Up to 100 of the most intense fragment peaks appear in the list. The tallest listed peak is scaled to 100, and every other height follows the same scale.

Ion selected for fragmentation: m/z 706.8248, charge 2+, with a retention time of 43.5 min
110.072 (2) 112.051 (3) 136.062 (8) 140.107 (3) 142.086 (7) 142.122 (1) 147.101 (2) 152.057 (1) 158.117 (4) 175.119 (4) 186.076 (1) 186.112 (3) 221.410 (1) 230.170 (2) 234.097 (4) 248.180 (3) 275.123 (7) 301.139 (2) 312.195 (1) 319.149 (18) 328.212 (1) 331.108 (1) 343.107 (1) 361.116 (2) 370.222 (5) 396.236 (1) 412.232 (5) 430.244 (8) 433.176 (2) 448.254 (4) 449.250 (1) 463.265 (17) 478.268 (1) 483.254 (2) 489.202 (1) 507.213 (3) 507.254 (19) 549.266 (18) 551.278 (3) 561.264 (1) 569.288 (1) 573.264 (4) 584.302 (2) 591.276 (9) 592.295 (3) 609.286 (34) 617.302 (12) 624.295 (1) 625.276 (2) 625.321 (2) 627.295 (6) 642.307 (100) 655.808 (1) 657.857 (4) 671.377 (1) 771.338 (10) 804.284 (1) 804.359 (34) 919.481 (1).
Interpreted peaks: {"y1 +R": 175.119, "y5-H3PO4": 624.295, "H immonium": 110.072, "cleaved tag": 230.170}
Peptide: [+229.1629]-M[+15.9949]GTRNES[+79.9663]HR
Reliability: 35%
Competing matches: [+229.1629]-M[+15.9949]GT[+79.9663]RNESHR [25%]
The doubt is over which residue is modified.
Measured neutral mass: 1411.635 Da

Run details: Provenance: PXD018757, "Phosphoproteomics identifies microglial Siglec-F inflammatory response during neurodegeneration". The material is from Mus musculus. Recorded for this sample: method: TMT labelled, phosphopeptide enrichment, LC-MS/MS. Digested with trypsin. Precursor fragmentation: HCD.